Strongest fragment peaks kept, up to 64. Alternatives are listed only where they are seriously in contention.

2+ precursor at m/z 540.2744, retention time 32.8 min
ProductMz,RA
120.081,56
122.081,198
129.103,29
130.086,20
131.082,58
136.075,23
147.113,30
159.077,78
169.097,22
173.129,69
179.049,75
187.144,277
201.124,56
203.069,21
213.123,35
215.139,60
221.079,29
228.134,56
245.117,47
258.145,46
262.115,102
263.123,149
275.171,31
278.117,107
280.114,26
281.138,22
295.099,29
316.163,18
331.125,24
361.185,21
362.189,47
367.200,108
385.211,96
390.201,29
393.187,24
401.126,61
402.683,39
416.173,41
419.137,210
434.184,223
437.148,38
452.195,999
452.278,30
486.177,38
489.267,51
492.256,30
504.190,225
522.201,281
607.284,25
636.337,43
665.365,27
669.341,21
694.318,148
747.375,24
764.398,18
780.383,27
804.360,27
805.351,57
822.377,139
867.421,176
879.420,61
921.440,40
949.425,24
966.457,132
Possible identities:
1. ISDQFVQDK (high, 90%)
Calculated monoisotopic mass: 1078.5295 Da; Explained intensity: 13%; Backbone bonds with an ion: 7 of 8; Protein match: Aspergillopepsin-1 (pepA, Q06902); Residues: 186-194; Organism: Aspergillus oryzae; Measured neutral mass: 1078.534 Da; Residues whose order the peaks leave open: Q7-D8
Assignments:
966.457	y8
173.129	a2
879.420	y7
201.124	b2
120.081	F immonium
489.267	y4
245.117	y2-NH3
636.337	y5
147.113	y1
129.103	y1-H2O
390.201	y3
949.425	y8-NH3
747.375	y6-NH3
130.086	y1-NH3
764.398	y6

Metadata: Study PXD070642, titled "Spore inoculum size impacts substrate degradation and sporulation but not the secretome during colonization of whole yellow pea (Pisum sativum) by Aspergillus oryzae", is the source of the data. Species listed for the study: Lathyrus oleraceus and Aspergillus oryzae RIB40. Sample conditions: material: aqueous extract of colonized pea; time: 7 days; medium: whole yellow pea (solid-state fermentation). Protein digestion was performed with trypsin. Mass spectrometer used: Orbitrap Exploris 480.